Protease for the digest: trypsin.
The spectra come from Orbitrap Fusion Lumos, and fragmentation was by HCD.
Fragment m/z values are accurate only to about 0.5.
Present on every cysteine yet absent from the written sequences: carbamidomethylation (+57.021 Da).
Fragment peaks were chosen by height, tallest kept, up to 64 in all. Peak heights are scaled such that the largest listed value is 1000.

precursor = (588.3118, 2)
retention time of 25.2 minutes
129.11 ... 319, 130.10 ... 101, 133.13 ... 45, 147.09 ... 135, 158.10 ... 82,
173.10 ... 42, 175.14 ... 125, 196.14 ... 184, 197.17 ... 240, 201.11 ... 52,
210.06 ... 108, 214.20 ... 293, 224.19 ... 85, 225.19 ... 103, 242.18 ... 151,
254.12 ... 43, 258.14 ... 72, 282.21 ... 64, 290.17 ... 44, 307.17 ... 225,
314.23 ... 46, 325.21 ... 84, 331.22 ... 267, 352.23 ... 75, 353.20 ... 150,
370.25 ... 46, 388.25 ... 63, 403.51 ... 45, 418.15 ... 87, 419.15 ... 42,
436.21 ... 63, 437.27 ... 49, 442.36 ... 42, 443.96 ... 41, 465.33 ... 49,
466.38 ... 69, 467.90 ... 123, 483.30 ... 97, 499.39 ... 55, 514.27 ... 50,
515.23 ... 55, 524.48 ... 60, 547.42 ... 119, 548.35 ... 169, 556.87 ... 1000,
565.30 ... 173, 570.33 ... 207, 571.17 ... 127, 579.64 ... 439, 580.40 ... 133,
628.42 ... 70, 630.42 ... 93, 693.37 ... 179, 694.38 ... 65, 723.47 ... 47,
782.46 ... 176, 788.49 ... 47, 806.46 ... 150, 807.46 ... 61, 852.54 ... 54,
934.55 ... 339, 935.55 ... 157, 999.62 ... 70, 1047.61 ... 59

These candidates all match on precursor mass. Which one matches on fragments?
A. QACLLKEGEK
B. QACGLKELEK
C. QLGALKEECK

The peptide is QLGALKEECK (C). Ion matches (b and y): 5 for A, 4 for B and 15 for C.

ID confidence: near certain
Assignments: y1-18 at 129.11; y1 at 147.09; a2 at 214.20; b2-18 at 224.19; b2-17 at 225.19; b2 at 242.18; b3-17 at 282.21; y2-17 at 290.17; y2 at 307.17; b4-18 at 352.23; b4-17 at 353.20; b4 at 370.25; y3-18 at 418.15; y3 at 436.21; b5-18 at 465.33; b5-17 at 466.38; y8^2+ at 467.90; b5 at 483.30; y9^2+ at 524.48; y4 at 565.30; prec-18^2+ at 579.64; y5 at 693.37; y5 13C at 694.38; b7-17 at 723.47; y6-18 at 788.49; y6 at 806.46; y6 13C at 807.46; b8-17 at 852.54; y8 at 934.55; y8 13C at 935.55; y9 at 1047.61